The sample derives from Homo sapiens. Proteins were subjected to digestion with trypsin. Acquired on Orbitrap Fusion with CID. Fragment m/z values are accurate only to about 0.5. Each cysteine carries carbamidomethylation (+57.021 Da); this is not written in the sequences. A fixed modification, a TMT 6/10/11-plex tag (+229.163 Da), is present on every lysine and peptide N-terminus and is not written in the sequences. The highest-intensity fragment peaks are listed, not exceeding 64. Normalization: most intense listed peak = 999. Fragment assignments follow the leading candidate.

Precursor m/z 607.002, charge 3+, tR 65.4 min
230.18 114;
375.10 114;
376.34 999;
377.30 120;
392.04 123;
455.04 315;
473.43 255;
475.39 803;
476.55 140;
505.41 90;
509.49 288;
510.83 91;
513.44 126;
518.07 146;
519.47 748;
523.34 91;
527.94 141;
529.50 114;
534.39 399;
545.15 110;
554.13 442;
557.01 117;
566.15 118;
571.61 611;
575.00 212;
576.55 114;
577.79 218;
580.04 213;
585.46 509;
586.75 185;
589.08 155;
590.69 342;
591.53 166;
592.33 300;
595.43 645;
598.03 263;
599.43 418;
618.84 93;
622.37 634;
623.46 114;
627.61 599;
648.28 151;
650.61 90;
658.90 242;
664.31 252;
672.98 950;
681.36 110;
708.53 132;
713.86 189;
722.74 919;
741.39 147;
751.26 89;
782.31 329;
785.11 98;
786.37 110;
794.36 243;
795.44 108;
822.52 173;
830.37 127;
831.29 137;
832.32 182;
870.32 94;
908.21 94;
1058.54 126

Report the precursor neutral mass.
M = (m/z − 1.00728) × 3 = 1817.984 Da.

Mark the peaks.
| m/z | ion |
|---|---|
| 376.34 | y1 |
| 475.39 | y2 |
| 622.37 | y3 |
| 782.31 | y4 |
| 513.44 | y6 2+ |
| 681.36 | b4 |
| 794.36 | b5 |
| 455.04 | b6 2+ |
| 519.47 | b7 2+ |
| 599.43 | b8 2+ |
| 672.98 | b9 2+ |
| 722.74 | b10 2+ |
| 377.30 | y1 isotope |
| 476.55 | y2 isotope |
| 623.46 | y3 isotope |
| 795.44 | b5 isotope |

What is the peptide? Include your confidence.
HNLSLNECFVK
Posterior probability: 99%

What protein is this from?
Forkhead box protein S1 (FOXS1, O43638), residues 68 to 78; it is shared, with other genes numbering 2.

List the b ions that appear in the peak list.
b4, b5, b6, b7, b8, b9 and b10.

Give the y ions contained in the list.
y1, y2, y3, y4 and y6.

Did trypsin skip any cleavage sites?
Zero missed sites.